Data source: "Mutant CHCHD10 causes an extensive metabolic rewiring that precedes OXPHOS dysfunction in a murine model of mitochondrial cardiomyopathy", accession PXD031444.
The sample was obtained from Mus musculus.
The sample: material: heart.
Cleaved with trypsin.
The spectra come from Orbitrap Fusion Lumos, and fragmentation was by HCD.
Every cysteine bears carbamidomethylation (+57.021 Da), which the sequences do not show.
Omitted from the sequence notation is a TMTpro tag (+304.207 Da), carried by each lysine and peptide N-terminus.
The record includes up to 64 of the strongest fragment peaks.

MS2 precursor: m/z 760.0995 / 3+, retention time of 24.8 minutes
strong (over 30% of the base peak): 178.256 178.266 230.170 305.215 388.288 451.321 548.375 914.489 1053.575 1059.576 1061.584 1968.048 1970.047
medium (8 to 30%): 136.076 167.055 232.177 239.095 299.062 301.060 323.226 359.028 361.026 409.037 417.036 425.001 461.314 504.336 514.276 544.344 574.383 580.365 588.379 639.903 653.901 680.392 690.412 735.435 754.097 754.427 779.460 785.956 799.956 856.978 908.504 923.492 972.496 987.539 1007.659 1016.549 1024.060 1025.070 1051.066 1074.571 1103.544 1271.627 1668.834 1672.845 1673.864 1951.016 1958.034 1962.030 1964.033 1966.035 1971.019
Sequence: RKNPAMYENDK, 99%
Modifications: only the fixed ones | Molecular formula: C81[13C]21H167N21[15N]6O28S | Calculated monoisotopic mass: 2277.2721 Da | Cleavages seen: 8 of 10 | Protein match: Cytochrome b-c1 complex subunit 8 (Uqcrq, Q9CQ69) | Protein positions: 72-82 | Taxon: Mus musculus | Measured neutral mass: 2277.277 Da | Order not fixed by the main ion series: K2-N3, P4-A5
Fragment matches: [(136.08, "Y immonium"), (305.22, "whole tag"), (451.32, "y1"), (461.31, "b1"), (504.34, "b3^2"), (544.34, "b4-17^2"), (588.38, "b5^2"), (653.90, "b6^2"), (680.39, "y3"), (735.44, "b7^2"), (754.10, "prec-18^3"), (754.43, "prec-17^3"), (799.96, "b8^2"), (856.98, "b9^2"), (914.49, "b10^2"), (972.50, "y5"), (1007.66, "b3"), (1103.54, "y6"), (1271.63, "y8")]